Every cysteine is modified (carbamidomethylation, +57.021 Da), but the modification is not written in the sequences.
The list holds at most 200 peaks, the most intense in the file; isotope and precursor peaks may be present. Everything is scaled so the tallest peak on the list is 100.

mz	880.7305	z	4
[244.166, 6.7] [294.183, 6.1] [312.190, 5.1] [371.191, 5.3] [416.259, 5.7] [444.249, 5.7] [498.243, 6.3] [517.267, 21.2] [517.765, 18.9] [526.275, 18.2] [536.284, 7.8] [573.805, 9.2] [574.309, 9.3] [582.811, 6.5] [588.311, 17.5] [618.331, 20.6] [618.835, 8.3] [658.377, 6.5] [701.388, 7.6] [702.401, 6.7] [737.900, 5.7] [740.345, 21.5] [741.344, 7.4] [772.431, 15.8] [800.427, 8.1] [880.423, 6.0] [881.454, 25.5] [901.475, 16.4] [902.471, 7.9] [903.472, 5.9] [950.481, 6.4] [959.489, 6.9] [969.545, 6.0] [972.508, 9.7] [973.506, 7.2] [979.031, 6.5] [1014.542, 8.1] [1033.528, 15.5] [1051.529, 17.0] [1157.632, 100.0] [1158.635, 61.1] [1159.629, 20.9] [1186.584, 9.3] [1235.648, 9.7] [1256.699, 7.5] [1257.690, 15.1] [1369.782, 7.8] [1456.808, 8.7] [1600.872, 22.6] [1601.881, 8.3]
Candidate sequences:
1. HAAFAGQGPLTIAVTGASGLVGSSLVPFLTTGGHTVK (0.90)
Modifications: none | Formula: C159H255N43O47 | Theoretical neutral mass: 3518.8886 Da | Precursor mass error: +1.2 ppm | Matched intensity: 72% | Backbone bonds with an ion: 15 of 36 | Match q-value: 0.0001 | Protein match: Uncharacterized protein (MXAN_1546, Q1DC25) | Protein positions: 155-191 | Species: Myxococcus xanthus | Residues whose order the peaks leave open: H1-A5, G6-G8, P9-L10, V14-G16, S18-V21, P27-L29, T30-K37
Labelled peaks:
294.18: internal PLT-H2O
312.19: internal PLT
498.24: b5
517.27: b11-H2O++
517.77: b11-H2O++ isotope
526.28: b11++
573.81: b12-H2O++
574.31: b12-H2O++ isotope
582.81: b12++
618.33: b13++
618.84: b13++ isotope
737.90: b16-H2O++
740.35: b8
741.34: b8 isotope
772.43: y15++
800.43: y8
950.48: b10
979.03: y20++
1014.54: y21++
1033.53: b11-H2O
1051.53: b11
1157.63: y11
1158.64: y11 isotope
1159.63: y11 2nd isotope
1235.65: b13
1256.70: y12
1369.78: y13
1456.81: y14
1600.87: y16
1601.88: y16 isotope
Likely co-fragmented peptide: KELSTVPLTPAMVNWAEALGDAIGR, charge 3, m/z 880.47; its peaks: y4 416.26, y6 588.31, b6 658.38, y7 701.39, y9 901.48, y10 972.51

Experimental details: The sample is from Myxococcus xanthus DK 1622. Experimental condition: strain: DK1622 derivative. The protease used was trypsin. Instrument for these spectra: Q Exactive.